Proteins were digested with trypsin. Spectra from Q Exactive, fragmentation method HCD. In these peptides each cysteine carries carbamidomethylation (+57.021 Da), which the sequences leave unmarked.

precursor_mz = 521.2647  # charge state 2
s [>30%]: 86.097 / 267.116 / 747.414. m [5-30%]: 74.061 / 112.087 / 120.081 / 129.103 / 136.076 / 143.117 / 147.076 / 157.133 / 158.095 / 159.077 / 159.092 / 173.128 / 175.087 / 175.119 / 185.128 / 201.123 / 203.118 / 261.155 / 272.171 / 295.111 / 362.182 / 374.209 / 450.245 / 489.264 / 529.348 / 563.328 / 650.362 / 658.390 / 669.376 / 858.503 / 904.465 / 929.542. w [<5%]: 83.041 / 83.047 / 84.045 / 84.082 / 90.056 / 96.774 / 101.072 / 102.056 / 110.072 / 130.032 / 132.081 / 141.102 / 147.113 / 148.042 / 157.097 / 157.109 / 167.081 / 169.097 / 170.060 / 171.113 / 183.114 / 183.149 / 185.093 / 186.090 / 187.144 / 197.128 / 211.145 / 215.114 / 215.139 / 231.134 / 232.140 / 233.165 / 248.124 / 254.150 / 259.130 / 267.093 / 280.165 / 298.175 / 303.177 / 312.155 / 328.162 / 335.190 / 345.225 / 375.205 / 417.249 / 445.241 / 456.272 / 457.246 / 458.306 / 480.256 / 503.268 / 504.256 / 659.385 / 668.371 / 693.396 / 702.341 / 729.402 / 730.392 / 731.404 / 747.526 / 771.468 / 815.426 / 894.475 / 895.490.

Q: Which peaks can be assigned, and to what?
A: 175.119 -> y1+, 232.140 -> y2+, 303.177 -> y3+, 450.245 -> y4+, 563.328 -> y5+, 650.362 -> y6+, 747.414 -> y7+, 374.209 -> y7++, 894.475 -> y8+, 295.111 -> b2+, 157.109 -> y1-H2O+, 215.114 -> y2-NH3+, 729.402 -> y7-H2O+, 730.392 -> y7-NH3+, 267.116 -> a2+, 489.264 -> p-CH4SO++, 157.097 -> PS-CO internal, 167.081 -> PS-H2O internal, 173.128 -> SL-CO internal, 183.114 -> SL-H2O internal, 185.093 -> PS internal, 201.123 -> SL internal, 280.165 -> PSL-H2O internal, 298.175 -> PSL internal, 445.241 -> FPSL internal, 86.097 -> Imm-L/I, 112.087 -> Imm-R-NH3, 120.081 -> Imm-F

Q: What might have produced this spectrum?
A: M[+15.9949]FPSLFAGR
Reliability: firm